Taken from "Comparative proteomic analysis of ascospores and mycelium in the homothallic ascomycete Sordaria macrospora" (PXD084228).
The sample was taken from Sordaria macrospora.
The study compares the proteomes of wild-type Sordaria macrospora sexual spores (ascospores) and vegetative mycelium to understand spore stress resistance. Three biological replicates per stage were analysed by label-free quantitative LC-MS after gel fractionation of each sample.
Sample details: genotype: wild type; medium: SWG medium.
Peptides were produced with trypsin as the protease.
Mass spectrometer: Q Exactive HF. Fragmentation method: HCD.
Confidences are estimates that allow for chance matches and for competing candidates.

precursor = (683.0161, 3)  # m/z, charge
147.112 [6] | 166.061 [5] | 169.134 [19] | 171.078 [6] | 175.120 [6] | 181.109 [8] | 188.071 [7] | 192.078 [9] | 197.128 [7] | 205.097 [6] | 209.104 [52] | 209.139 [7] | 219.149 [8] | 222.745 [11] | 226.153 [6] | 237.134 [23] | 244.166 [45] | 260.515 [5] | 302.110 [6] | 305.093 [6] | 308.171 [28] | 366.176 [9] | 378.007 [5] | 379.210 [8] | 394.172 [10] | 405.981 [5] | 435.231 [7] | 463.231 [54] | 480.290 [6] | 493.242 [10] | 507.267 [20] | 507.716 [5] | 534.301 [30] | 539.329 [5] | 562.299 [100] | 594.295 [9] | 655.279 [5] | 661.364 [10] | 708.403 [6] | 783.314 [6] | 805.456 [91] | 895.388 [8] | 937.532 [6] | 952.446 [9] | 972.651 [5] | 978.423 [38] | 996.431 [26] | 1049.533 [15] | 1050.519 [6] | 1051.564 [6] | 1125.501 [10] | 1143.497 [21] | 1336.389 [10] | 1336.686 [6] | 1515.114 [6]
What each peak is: 147.112 -> y1; 169.134 -> int(VP-CO); 181.109 -> a2; 197.128 -> int(VP); 209.104 -> b2; 209.139 -> int(HV-CO); 226.153 -> y2-H2O; 237.134 -> int(HV); 244.166 -> y2; 308.171 -> b3; 366.176 -> int(VEH); 379.210 -> b4; 463.231 -> int(PVEH); 480.290 -> y4; 507.267 -> b5; 562.299 -> int(PVEHV); 594.295 -> b6; 708.403 -> y6; 805.456 -> y7; 895.388 -> b9; 978.423 -> b10-H2O; 996.431 -> b10; 1125.501 -> b11-H2O; 1143.497 -> b11
Proposed sequence: AHVAQSEDGTFVPVEHVPK
Estimated confidence: 99%
Precursor error: +4.6 ppm; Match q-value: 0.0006; Protein match: Hyaluronan/mRNA-binding protein domain-containing protein (SMACR_05573, A0A8S8ZAA4); Residues: 11-29; Precursor neutral mass: 2046.026 Da; Residues whose order the peaks leave open: A1-H2, E7-G9, V14-E15, H16-V17